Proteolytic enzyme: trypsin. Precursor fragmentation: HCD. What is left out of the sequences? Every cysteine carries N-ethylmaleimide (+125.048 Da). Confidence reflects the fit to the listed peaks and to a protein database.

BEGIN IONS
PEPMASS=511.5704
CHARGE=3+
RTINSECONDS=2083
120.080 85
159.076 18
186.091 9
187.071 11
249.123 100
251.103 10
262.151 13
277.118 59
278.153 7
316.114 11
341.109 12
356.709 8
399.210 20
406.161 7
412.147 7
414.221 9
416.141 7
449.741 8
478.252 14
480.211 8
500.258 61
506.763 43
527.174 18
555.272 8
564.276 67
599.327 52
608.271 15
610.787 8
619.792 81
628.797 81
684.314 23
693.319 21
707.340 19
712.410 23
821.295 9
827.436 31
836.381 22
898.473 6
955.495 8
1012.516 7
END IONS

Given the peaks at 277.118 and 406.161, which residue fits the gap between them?
The step is 129.043; glutamate (E) has residue mass 129.043 and matches it.

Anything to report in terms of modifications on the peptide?
Yes. Modification entry: deamidation on N4.

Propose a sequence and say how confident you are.
FEEN[Deamidated]GGADIVTHSR (confidence 0.99)

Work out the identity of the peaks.
- 120.080: imm(F)
- 159.076: internal-AD-28
- 187.071: internal-AD
- 249.123: a2
- 262.151: y2
- 277.118: b2
- 356.709: y6^2+
- 399.210: y3
- 406.161: b3
- 414.221: y7^2+
- 449.741: y8^2+
- 478.252: y9^2+
- 500.258: y4
- 506.763: y10^2+
- 555.272: y11-18^2+
- 564.276: y11^2+
- 599.327: y5
- 619.792: y12-18^2+
- 628.797: y12^2+
- 684.314: y13-18^2+
- 693.319: y13^2+
- 712.410: y6
- 821.295: b8
- 827.436: y7
- 898.473: y8
- 955.495: y9
- 1012.516: y10

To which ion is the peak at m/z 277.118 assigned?
m/z 277.118 represents b2, namely the first 2 residues (FE), charge 1+.